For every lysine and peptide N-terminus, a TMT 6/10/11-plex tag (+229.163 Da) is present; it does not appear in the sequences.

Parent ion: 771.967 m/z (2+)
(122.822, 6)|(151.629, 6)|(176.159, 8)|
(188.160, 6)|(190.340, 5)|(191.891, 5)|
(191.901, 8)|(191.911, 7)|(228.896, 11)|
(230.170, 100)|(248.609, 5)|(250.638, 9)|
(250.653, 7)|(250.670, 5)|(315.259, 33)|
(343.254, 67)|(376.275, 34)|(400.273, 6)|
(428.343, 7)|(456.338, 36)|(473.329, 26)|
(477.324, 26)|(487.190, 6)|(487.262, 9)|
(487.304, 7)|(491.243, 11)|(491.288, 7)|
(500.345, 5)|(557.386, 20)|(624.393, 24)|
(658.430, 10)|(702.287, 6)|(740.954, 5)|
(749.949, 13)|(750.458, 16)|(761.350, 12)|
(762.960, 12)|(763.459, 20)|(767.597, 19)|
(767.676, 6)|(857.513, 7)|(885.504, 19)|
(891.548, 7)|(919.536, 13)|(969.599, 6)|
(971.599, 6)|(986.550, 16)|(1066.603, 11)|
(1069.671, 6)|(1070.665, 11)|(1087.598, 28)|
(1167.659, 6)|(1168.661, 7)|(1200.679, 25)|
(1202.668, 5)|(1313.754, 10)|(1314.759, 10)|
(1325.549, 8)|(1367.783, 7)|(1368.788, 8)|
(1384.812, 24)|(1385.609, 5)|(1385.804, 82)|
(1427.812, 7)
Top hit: LLTTNFFTK
ID confidence: almost certain
Alternative assignments: none in contention
Molecular formula: C68[13C]8H121N13[15N]2O18 | Explained intensity: 54% | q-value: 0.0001 | Source protein: N-acetyltransferase (BWR10_00880, A0A2A5L3P3)
Fragment annotation: {"230.170": "intact tag", "315.259": "a1+", "343.254": "b1+", "376.275": "y1+", "428.343": "a2+", "456.338": "b2+", "477.324": "y2+", "557.386": "b3+", "624.393": "y3+", "658.430": "b4+", "762.960": "prec-H2O++", "763.459": "prec-NH3++", "885.504": "y5+", "891.548": "a6+", "919.536": "b6+", "986.550": "y6+", "1066.603": "b7+", "1087.598": "y7+", "1167.659": "b8+", "1168.661": "b8+ isotope", "1200.679": "y8+"}

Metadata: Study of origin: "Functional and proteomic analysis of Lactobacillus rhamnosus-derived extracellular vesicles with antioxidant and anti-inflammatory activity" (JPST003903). The specimen is from Lacticaseibacillus rhamnosus. Experimental condition: strain: BS-Pro-8 (KCTC 15876BP); material: bacterial vesicles (extracellular vesicles and cell-derived vesicles, pooled); method: TMT 6-plex, nano-LC C18, Orbitrap Exploris 480; tmt channels: extracellular vesicles and cell-derived vesicles. Proteolysis was carried out with trypsin. Note that fragmentation was by HCD.